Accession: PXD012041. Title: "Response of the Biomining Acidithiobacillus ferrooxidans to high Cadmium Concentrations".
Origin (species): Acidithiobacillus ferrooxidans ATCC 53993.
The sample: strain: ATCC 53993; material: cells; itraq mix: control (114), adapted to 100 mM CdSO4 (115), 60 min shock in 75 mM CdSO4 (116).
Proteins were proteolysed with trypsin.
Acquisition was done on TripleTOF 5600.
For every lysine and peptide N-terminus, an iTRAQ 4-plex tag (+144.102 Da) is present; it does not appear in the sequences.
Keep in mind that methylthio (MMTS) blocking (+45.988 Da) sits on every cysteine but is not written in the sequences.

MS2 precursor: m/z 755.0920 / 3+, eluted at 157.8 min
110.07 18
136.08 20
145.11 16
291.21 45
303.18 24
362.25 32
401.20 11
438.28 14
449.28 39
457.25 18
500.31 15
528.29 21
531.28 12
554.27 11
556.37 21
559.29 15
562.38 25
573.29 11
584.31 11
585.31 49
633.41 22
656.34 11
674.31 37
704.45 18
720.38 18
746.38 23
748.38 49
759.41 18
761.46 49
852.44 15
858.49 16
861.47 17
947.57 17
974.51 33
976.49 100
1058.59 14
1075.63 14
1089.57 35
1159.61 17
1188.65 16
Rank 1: SAPGAGYLDLVQSVGAAISAK (0.99)
Modified residues: only the fixed ones
Chemical formula: C95[13C]6H167N25[15N]2O31
Monoisotopic mass: 2262.2463 Da
Mass error: +3.5 ppm
Matched intensity: 68%
Bond coverage: 17 of 20
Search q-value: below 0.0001
Protein: Fructose-bisphosphate aldolase (DN052_07805, A0A2W1KP96)
Position in protein: 250-270
Species: Acidithiobacillus ferrooxidans
Neutral mass: 2262.254 Da
Peak annotations: y(1) (291.21) | y(2) (362.25) | y(3) (449.28) | y(4) (562.38) | y(5) (633.41) | y(6) (704.45) | y(7) (761.46) | y(9) (947.57) | y(10) (1075.63) | b(2) (303.18) | b(4) (457.25) | b(5) (528.29) | b(6) (585.31) | b(7) (748.38) | b(8) (861.47) | b(9) (976.49) | b(10) (1089.57) | b(11) (1188.65) | y(10)-NH3 (1058.59) | int PGAGYL (559.29) | Imm-Y (136.08) | intact tag (145.11)